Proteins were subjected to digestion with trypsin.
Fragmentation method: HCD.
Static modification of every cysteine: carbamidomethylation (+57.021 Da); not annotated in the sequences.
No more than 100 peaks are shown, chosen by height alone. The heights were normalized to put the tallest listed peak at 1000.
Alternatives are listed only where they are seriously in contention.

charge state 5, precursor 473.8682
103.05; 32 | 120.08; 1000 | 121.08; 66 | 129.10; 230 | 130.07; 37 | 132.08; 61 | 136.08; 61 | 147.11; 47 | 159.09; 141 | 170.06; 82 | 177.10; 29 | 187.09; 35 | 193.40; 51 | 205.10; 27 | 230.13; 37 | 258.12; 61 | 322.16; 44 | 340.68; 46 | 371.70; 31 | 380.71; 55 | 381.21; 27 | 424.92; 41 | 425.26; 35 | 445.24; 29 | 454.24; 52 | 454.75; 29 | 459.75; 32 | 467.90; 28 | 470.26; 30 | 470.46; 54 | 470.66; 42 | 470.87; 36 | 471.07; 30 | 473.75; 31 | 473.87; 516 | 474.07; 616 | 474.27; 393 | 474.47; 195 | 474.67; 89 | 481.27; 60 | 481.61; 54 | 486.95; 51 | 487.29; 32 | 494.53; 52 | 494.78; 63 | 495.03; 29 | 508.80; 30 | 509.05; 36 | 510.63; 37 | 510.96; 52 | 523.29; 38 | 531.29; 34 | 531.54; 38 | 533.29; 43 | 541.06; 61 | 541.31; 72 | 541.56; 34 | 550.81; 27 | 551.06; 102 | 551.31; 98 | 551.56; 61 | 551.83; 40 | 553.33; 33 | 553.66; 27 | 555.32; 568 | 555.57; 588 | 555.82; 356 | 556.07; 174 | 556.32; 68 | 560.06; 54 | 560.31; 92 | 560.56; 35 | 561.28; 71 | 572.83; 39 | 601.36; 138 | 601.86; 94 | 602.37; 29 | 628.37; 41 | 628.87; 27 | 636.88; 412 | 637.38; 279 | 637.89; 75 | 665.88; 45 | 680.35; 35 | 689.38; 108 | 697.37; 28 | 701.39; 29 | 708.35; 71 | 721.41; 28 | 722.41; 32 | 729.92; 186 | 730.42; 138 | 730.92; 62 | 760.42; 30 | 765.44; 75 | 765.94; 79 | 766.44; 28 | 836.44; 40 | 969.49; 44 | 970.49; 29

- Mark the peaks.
  immonium F (120.08); precursor^5 M+1 (474.07); precursor^5 (473.87); y11^2 (636.88); precursor^5 M+2 (474.27); y11^2 M+1 (637.38); y1-H2O (129.10); precursor^5 M+3 (474.47); y12^2 (729.92); immonium W (159.09); y12^2 M+1 (730.42); y10^2 (601.36); y10^2 M+1 (601.86); y13^2 M+1 (765.94); y11^2 M+2 (637.89); y13^2 (765.44); b5 (561.28); b6 (708.35); immonium F M+1 (121.08); y12^2 M+2 (730.92); int AW (258.12); precursor-NH3^5 (470.46); y13^3 M+1 (510.96); b8^2 (454.24); y12^3 (486.95); y1 (147.11); a5 (533.29); precursor-NH3^5 M+1 (470.66); y11-NH3^2 (628.37); y11^3 (424.92); y9^2 (551.83); b7 (836.44); int AW-CO (230.13); y13^3 (510.63); precursor-NH3^5 M+2 (470.87); y11^3 M+1 (425.26); a6 (680.35); b2-H2O (187.09); y14^3 (553.33); y12^3 M+1 (487.29); precursor-NH3^5 M+3 (471.07); precursor-H2O^5 (470.26); b8-H2O^2 (445.24); y10^2 M+2 (602.37); a2 (177.10); b8^2 M+1 (454.75); y12-NH3^2 (721.41); y13^2 M+2 (766.44); b2 (205.10); y11-NH3^2 M+1 (628.87); y14^3 M+1 (553.66)

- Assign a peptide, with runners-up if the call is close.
  FGERAFKAWAVARLSQRFPK
Confidence: high, 99%

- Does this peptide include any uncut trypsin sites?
  Missed sites: 4, after R4, K7, R13 and R17.

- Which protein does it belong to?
  Albumin (ALB, P02768), residues 230 to 249.